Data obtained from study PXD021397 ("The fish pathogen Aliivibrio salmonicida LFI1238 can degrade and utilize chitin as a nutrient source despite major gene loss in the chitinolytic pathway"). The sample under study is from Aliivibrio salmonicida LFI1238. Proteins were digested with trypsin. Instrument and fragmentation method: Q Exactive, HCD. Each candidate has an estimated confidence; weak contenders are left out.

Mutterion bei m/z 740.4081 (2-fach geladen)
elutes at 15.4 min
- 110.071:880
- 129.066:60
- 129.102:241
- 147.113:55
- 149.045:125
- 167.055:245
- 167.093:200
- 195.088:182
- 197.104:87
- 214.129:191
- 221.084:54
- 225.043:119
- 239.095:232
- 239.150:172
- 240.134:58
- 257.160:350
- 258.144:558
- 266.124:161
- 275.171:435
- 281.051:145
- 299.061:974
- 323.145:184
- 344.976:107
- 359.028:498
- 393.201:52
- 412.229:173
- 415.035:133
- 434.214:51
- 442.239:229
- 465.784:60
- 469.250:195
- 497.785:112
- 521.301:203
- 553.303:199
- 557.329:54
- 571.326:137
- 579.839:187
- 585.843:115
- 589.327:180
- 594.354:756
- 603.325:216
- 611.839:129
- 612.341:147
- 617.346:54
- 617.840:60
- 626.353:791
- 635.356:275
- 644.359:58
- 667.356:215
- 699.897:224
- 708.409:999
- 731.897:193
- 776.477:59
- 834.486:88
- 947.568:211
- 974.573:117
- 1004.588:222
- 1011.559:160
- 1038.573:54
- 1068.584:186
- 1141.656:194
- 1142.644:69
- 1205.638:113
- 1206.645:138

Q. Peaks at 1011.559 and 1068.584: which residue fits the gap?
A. The gap amounts to 57.025; the matching residue is glycine (G) at residue mass 57.021.

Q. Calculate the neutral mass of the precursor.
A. (m/z − 1.00728) × 2 = 1478.802 Da.

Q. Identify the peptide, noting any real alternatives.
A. LDGRPVM[+15.9949]IIGHQK
Est. probability: 99%
Other candidates: none

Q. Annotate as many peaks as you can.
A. Imm-H 110.071; y1-H2O 129.102; y1 147.113; y2-H2O 257.160; a3 258.144; y2 275.171; int(GHQ) 323.145; b7++ 393.201; y3 412.229; b4 442.239; y4 469.250; y10-NH3++ 589.327; y11-CH4SO++ 594.354; b11++ 603.325; y11-NH3++ 617.840; y11++ 626.353; b12++ 667.356; precursor-CH4SO++ 708.409; precursor-NH3++ 731.897; b8-CH4SO 834.486; b9-CH4SO 947.568; y9-CH4SO 974.573; b10-CH4SO 1004.588; b9 1011.559; y9 1038.573; b10 1068.584; b11 1205.638; b11 isotope 1206.645

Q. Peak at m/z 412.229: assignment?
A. m/z 412.229 is identified as y3, representing the last 3 residues (HQK), charge 1+.

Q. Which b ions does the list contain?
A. b4, b7, b9, b10, b11 and b12.